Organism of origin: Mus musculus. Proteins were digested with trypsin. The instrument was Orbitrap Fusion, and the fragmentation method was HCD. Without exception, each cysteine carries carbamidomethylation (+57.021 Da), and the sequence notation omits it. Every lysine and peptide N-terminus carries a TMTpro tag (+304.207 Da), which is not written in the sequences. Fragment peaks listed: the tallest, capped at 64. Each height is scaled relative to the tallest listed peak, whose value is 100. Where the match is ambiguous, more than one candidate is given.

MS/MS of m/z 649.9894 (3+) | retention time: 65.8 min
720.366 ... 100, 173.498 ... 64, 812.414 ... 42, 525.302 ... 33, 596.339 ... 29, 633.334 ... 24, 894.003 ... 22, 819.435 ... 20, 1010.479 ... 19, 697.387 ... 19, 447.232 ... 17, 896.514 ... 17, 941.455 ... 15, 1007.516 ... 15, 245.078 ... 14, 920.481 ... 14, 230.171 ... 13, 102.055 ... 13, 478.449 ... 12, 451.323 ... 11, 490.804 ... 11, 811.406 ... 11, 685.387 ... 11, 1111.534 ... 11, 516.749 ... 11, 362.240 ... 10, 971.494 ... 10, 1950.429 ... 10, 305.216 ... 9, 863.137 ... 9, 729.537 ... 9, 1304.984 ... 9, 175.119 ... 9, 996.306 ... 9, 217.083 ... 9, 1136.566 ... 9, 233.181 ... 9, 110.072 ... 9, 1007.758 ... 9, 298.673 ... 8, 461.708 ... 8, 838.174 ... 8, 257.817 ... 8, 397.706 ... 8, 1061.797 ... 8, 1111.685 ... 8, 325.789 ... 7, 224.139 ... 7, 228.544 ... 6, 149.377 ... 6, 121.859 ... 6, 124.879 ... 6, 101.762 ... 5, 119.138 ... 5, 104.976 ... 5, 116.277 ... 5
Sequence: GYATDESTVSSVQGSR [99%]
Formula: C74[13C]7H131N21[15N]2O32 | Calculated monoisotopic mass: 1946.9506 Da | Mass error: -2.2 ppm | Cleavages seen: 12 of 15 | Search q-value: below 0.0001 | Protein: RNA-binding protein FXR1 (Fxr1, Q61584) | Location: 395-410 | Species: Mus musculus | Observed mass: 1946.946 Da
Explained peaks:
ion	m/z
y(7)	720.366
b(5)	812.414
b(2)	525.302
b(3)	596.339
y(6)	633.334
y(8)	819.435
b(7)-H2O	1010.479
b(4)	697.387
y(4)	447.232
b(6)	941.455
y(10)	1007.516
int(DE)	245.078
y(9)	920.481
immonium E	102.055
b(8)-H2O	1111.534
b(1)	362.240
whole tag	305.216
y(1)	175.119
int(TD)	217.083
y(11)	1136.566